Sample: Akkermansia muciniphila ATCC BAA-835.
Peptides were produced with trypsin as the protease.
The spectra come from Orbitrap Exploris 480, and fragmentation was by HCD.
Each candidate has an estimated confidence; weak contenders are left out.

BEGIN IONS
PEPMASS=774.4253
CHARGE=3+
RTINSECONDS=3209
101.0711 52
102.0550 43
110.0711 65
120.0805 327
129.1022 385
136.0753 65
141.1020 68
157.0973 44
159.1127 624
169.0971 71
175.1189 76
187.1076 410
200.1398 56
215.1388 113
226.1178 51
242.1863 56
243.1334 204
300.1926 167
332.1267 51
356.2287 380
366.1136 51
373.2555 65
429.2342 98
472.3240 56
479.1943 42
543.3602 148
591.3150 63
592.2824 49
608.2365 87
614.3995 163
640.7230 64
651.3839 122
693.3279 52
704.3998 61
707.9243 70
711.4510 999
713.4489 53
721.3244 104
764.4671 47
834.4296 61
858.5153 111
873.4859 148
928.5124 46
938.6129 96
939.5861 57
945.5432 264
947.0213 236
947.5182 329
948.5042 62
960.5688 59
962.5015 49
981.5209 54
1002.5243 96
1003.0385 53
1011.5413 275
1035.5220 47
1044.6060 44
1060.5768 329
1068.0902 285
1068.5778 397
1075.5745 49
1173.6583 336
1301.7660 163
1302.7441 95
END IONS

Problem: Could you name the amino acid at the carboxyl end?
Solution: Arginine (R)

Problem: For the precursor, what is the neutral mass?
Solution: Neutral mass = 3 × (m/z − 1.00728) = 2320.254 Da.

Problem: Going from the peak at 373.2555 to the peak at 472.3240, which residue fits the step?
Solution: Gap: 99.0685 | Match: valine (V) | Residue mass: 99.0684

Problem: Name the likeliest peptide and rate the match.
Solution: SVIEFCDLLKLDSFPAAVVVR
P(correct): 99%

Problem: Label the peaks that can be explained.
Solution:
y1: 175.12
y3: 373.26
y4: 472.32
y5: 543.36
y6: 614.40
y7: 711.45
y7²⁺: 356.23
y8: 858.52
y9: 945.54
y10: 1060.58
y11: 1173.66
y12: 1301.77
y12²⁺: 651.38
y13²⁺: 707.92
y14²⁺: 764.47
y16²⁺: 873.49
y17²⁺: 947.02
y18²⁺: 1011.54
y19²⁺: 1068.09
b2: 187.11
b3: 300.19
b4: 429.23
y18-H2O²⁺: 1002.52
b2-H2O: 169.10
a2: 159.11
internal IE-CO: 215.14
internal LK: 242.19
internal IE: 243.13
internal CDL: 332.13
internal FCD: 366.11
internal FCDL: 479.19
imm. E: 102.06
imm. F: 120.08
y17²⁺ 13C: 947.52

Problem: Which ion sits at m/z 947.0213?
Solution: The peak at m/z 947.0213 is y17²⁺: the last 17 residues (FCDLLKLDSFPAAVVVR), charge 2+.

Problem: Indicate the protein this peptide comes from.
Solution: Redoxin domain protein (Amuc_0260, B2UMF4), residues 501 to 521.

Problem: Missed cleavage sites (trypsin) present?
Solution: 1, C-terminal to K10.

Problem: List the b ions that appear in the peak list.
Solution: b2, b3 and b4.